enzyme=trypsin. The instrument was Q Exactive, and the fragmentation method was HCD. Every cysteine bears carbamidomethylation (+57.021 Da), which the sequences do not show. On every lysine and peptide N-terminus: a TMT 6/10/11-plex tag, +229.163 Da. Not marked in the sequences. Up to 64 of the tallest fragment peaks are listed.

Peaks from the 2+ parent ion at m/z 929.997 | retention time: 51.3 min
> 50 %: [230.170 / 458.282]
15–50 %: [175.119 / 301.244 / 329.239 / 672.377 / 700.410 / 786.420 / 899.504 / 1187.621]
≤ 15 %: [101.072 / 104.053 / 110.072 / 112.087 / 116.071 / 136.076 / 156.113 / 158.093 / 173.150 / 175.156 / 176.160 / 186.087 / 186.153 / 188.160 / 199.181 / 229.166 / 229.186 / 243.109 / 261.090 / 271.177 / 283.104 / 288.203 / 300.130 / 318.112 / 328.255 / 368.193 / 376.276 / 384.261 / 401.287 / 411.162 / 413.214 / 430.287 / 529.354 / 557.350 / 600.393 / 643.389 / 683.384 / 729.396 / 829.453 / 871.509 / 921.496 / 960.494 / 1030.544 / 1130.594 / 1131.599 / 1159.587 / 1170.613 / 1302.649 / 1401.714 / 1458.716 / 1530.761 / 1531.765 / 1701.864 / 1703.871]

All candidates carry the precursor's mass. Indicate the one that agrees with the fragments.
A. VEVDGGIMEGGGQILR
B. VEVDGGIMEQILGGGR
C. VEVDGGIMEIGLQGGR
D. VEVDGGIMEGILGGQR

VEVDGGIMEGGGQILR, candidate A. Series b and y, matched ions: 22 for A, 18 for B, 18 for C and 19 for D.

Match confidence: 0.99
Ions assigned: 230.17 -> intact tag, 458.28 -> b2, 672.38 -> b4, 1187.62 -> y12, 329.24 -> b1, 301.24 -> a1, 175.12 -> y1, 700.41 -> y7, 899.50 -> b7, 786.42 -> b6, 430.29 -> a2, 557.35 -> b3, 960.49 -> y9, 1302.65 -> y13, 1030.54 -> b8, 158.09 -> y1-17, 871.51 -> a7, 300.13 -> internal GGGQ, 1531.77 -> y15 13C, 1530.76 -> y15, 1401.71 -> y14, 1159.59 -> b9, 186.09 -> internal GQ, 271.18 -> y2-17, 261.09 -> internal ME, 729.40 -> b5, 288.20 -> y2, 829.45 -> y8, 1458.72 -> b13, 243.11 -> internal GGQ, 112.09 -> immonium R-17, 401.29 -> y3, 643.39 -> y6, 104.05 -> immonium M, 683.38 -> y7-17, 1131.60 -> a9, 1130.59 -> y11, 318.11 -> internal MEG, 101.07 -> immonium Q, 384.26 -> y3-17